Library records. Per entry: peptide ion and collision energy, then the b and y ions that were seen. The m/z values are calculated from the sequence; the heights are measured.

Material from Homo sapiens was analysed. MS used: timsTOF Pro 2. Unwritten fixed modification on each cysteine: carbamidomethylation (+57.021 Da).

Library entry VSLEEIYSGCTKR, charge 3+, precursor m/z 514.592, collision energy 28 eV
282.650 40 y4++
303.214 97 y2
354.677 79 y6++
436.208 48 y7++
557.271 43 y9++
564.292 42 y4
621.314 90 y5
621.793 39 y10++
708.346 82 y6
721.851 49 y12++
871.409 100 y7
984.493 21 y8
1113.536 32 y9
1242.578 27 y10

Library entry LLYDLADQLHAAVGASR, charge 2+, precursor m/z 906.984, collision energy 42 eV
390.210 100 y4
489.278 39 y5
505.266 20 b4
560.315 100 y6
618.350 81 b5
631.352 64 y7
689.387 45 b6
768.411 81 y8
804.414 17 b7
881.495 34 y9
932.472 34 b8
1009.554 67 y10
1045.556 52 b9
1124.581 89 y11
1182.615 17 b10
1195.618 69 y12
1253.652 64 b11
1308.702 41 y13
1324.690 33 b12
1423.729 19 y14
1423.758 52 b13
1480.779 22 b14
1551.817 16 b15
1586.792 16 y15

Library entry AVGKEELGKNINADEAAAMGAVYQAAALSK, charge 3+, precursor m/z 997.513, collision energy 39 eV
418.266 44 y4
489.303 63 y5
727.398 19 b7
820.418 58 b16++
851.462 18 y8
891.455 42 b18++
950.531 23 y9
956.975 100 b19++
1021.005 44 b21++
1070.539 23 b22++
1078.589 47 y11
1139.642 44 b11
1209.630 18 y12
1280.667 60 y13
1287.137 72 b26++

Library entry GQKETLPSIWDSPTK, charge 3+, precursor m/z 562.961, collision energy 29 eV
248.160 73 y2
345.213 77 y3
432.245 86 y4
443.225 27 b4
515.764 82 y9++
547.272 64 y5
657.357 75 b6
733.352 100 y6
841.441 14 b8
846.436 64 y7
933.468 32 y8
1030.520 100 y9

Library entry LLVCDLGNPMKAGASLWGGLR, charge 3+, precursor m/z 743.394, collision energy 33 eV
326.244 35 b3
402.246 65 y4
430.243 75 y8++
486.274 17 b4
558.320 77 y11++
588.325 34 y5
601.301 54 b5
757.898 100 y15++
764.387 35 b15++
814.440 89 y16++
859.478 17 y8
871.954 17 y17++
916.500 37 y9
951.969 40 y18++
987.537 38 y10
1001.503 15 y19++

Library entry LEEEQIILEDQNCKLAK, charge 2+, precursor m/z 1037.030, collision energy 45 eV
331.234 36 y3
459.329 66 y4
501.219 31 b4
619.360 15 y5
629.278 100 b5
742.362 97 b6
855.446 30 b7
861.461 58 y7
968.530 16 b8
976.488 52 y8
1105.531 16 y9
1212.599 46 b10
1218.615 60 y10
1331.699 52 y11
1454.701 48 b12

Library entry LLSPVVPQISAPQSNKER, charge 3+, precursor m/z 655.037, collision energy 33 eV
227.175 70 b2
314.207 75 b3
429.725 25 y7++
465.244 68 y8++
546.299 64 y4
565.302 19 y10++
633.331 13 y5
677.857 100 y12++
727.392 65 y13++
761.390 43 y6
776.926 46 y14++
825.452 24 y15++
858.443 46 y7
868.968 10 y16++
929.480 41 y8
1016.512 58 y9
1129.596 19 y10
1257.655 10 y11
1354.707 11 y12

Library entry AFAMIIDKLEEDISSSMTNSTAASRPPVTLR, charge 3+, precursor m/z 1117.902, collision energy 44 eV
419.767 100 y7++
421.190 63 b4
534.274 66 b5
534.320 58 y10++
647.359 85 b6
682.425 75 y6
762.385 64 b7
988.515 67 y19++
1046.029 78 y20++
1132.607 73 b10
1175.071 15 y22++
1231.613 16 y23++
1295.661 19 y24++
1353.174 46 y25++
1409.716 34 y26++
1482.228 33 b28++

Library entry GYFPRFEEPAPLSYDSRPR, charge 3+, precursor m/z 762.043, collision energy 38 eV
258.156 38 y4++
397.201 78 y6++
515.305 57 y4
545.786 71 y9++
597.783 82 b10++
629.831 78 y11++
630.332 100 y5
746.367 82 b13++
793.395 20 y6
880.427 17 y7
897.425 20 b7
958.984 97 y16++
1006.979 49 b17++
1026.468 17 b8
1090.564 18 y9
1123.521 17 b9
1194.558 60 b10